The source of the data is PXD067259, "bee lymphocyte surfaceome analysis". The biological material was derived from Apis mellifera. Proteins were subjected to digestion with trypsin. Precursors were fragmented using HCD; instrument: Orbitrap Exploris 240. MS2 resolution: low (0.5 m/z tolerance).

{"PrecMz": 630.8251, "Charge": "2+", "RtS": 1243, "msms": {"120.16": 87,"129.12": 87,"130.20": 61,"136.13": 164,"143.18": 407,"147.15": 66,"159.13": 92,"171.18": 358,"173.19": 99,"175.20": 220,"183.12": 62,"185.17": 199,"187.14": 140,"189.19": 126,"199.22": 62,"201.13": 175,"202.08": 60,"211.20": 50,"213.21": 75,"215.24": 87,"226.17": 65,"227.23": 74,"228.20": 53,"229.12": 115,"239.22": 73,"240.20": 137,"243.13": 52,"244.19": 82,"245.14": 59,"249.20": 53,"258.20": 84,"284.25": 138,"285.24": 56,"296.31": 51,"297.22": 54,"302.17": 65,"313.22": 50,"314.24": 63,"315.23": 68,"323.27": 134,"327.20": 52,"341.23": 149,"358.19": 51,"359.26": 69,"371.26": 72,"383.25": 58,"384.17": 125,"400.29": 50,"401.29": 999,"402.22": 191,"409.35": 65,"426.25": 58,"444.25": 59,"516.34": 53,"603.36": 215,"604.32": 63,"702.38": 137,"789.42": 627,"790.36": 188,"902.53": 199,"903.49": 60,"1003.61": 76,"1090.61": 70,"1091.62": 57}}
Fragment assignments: 175.20 y1 | 401.29 y3 | 516.34 y4 | 603.36 y5 | 702.38 y6 | 789.42 y7 | 902.53 y8 | 1003.61 y9 | 1090.61 y10 | 171.18 b2 | 258.20 b3 | 359.26 b4 | 383.25 y3-H2O | 384.17 y3-NH3 | 240.20 b3-H2O | 341.23 b4-H2O | 143.18 a2 | 444.25 a5 | 402.22 y3 isotope | 604.32 y5 isotope | 790.36 y7 isotope | 903.49 y8 isotope | 1091.62 y10 isotope
Putative peptide: GLSTLSVSDPER
P(correct): 99%
Modifications: none; Elemental formula: C52H89N15O21; Mass error: -0.1 ppm; Intensity explained: 58%; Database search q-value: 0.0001; Protein match: Nuclear pore glycoprotein p62 isoform X1 (LOC409734, A0A7M7H2J8); Position in protein: 348-359; Taxon: Apis mellifera; Order not fixed by the main ion series: G1-L2, P10-E11